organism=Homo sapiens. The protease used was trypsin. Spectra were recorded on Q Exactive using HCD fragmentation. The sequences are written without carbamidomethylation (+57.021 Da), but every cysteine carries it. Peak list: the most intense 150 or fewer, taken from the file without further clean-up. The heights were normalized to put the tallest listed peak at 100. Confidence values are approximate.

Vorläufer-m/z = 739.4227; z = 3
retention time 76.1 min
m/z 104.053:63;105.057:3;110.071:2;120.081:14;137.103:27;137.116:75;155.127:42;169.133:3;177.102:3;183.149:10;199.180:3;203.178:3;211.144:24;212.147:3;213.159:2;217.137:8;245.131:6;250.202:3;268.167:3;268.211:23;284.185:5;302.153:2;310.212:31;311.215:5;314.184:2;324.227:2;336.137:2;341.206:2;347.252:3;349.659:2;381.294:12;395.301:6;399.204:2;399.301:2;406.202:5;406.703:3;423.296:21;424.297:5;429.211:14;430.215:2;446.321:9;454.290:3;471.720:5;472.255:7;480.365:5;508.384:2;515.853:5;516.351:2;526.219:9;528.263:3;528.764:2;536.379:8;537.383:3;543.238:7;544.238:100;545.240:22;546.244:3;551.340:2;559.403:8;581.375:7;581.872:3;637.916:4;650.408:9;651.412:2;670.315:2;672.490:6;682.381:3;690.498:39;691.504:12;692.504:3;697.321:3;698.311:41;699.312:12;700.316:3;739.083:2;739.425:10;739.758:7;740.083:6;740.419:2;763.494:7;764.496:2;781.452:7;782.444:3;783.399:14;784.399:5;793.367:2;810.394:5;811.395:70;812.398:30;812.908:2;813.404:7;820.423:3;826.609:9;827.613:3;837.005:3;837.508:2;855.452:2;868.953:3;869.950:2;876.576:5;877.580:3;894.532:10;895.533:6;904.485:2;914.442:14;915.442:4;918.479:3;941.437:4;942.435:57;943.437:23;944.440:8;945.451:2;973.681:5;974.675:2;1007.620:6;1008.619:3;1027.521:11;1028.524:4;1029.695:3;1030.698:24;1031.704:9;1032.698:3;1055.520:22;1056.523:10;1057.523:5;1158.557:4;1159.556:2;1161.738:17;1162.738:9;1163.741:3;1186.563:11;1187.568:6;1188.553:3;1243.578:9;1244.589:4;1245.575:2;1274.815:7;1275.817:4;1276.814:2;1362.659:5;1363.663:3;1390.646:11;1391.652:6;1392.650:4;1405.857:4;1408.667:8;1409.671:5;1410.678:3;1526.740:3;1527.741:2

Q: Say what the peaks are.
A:
ion	m/z
y1 +K[Label:13C(6)15N(2)]	155.127
y2 +L	268.211
y3 +L	381.294
y4 +V	480.365
y6 +PL	690.498
y7 +K[Label:13C(6)15N(2)]	826.609
y8 +F	973.681
y9 +G	1030.698
y9++	515.853
y10 +M	1161.738
y10++	581.375
y11 +L	1274.815
y11++	637.916
y12 +M	1405.857
y15++ +PGL	837.005
y16++ +D	894.532
b2 +R[Label:13C(6)15N(4)]F	314.184
b3 +D	429.211
b4 +D	544.238
b6 +PG	698.311
b6++	349.659
b7 +L	811.395
b7++	406.202
b8 +M	942.435
b8++	471.720
b9 +L	1055.520
b9++	528.263
b10 +M	1186.563
b11 +G	1243.578
b12 +F	1390.646
b15++ +K[Label:13C(6)15N(2)]PL	868.953
b16++ +V	918.479
y1-H2O	137.116
y2-H2O	250.202
a6	670.315
a7	783.399
a8	914.442
a9	1027.521
a10	1158.557
a12	1362.659
precursor+++	739.425
internal PL-CO	183.149
internal PL	211.144
internal LV	213.159
internal LM-CO	217.137
internal LM	245.131
internal PGL	268.167
internal FK[Label:13C(6)15N(2)]	284.185
internal GLM	302.153
internal PLV	310.212
internal MGF	336.137
internal GFK[Label:13C(6)15N(2)]	341.206
internal K[Label:13C(6)15N(2)]PL	347.252
internal PGLM	399.204
internal PLVL	423.296
internal K[Label:13C(6)15N(2)]PLV	446.321
internal PLVLL	536.379
Imm-M	104.053
Imm-F	120.081
Imm-M M+1	105.057
internal PL M+1	212.147
internal PLV M+1	311.215
b7++ M+1	406.703
internal PLVL M+1	424.297
b3 M+1	430.215
y9++ M+1	516.351
b9++ M+1	528.764
internal PLVLL M+1	537.383
b4 M+1	545.240
b4 M+2	546.244
y10++ M+1	581.872
y6 M+1	691.504
y6 M+2	692.504
b6 M+1	699.312
b6 M+2	700.316
precursor+++ M+1	739.758
a7 M+1	784.399
b7 M+1	812.398
b7 M+2	813.404
y7 M+1	827.613
y15++ M+1	837.508
a8 M+1	915.442
b8 M+1	943.437
b8 M+2	944.440
b8 M+3	945.451
a9 M+1	1028.524
y9 M+1	1031.704
b9 M+1	1056.523
b9 M+2	1057.523
a10 M+1	1159.556
y10 M+1	1162.738
y10 M+2	1163.741
b10 M+1	1187.568
b11 M+1	1244.589
y11 M+1	1275.817
y11 M+2	1276.814
a12 M+1	1363.663
b12 M+1	1391.652
b12 M+2	1392.650

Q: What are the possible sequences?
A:
- R[Label:13C(6)15N(4)]FDDPGLMLMGFK[Label:13C(6)15N(2)]PLVLLK[Label:13C(6)15N(2)]: confident

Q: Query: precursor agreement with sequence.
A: The m/z calculates to 739.4230, so the error is -0.4 ppm.